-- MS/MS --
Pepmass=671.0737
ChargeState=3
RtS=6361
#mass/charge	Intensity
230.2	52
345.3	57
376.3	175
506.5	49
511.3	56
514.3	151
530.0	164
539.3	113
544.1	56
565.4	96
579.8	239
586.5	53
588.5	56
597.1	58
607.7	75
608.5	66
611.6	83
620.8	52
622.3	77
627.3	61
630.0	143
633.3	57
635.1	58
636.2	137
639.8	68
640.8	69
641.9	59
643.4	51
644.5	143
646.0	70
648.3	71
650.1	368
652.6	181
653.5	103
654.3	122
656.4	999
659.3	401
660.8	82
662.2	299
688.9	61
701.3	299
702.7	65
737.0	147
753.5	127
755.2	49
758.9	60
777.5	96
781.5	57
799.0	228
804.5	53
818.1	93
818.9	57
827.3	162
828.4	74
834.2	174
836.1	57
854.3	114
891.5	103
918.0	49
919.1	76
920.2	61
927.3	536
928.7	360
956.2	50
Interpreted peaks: 376.3 y1 +K[TMT6plex], 539.3 y2 +Y, 652.6 y3 +L, 753.5 y4 +T, 854.3 y5 +T, 656.4 y7^2+ +K[TMT6plex]V, 777.5 y9^2+ +QD, 834.2 y10^2+ +I, 345.3 b1 +[TMT6plex]-D, 586.5 b3 +IQ, 701.3 b4 +D, 530.0 b5^2+ +K[TMT6plex], 579.8 b6^2+ +V, 630.0 b7^2+ +T, 737.0 b9^2+ +TL
Assignment: [TMT6plex]-DIQDK[TMT6plex]VTTLYK[TMT6plex]
Certainty: secure
Chemical formula: C83[13C]12H158N17[15N]3O26 | Calculated monoisotopic mass: 2010.1970 Da | Share of listed intensity explained: 36% | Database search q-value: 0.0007 | Protein's organism: Homo sapiens | Neutral mass: 2010.199 Da

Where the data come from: The sample under study is from Homo sapiens. Sample conditions: run type: fraction series; material: hiPSC-derived pancreatic endocrine cells and adult pancreatic islets (mixed in TMT pool); extract: basic pH reversed-phase peptide fraction. Peptides were generated by digestion with trypsin. Acquired on Orbitrap Fusion with CID. Fragment masses are of low resolution, good to about 0.5 m/z.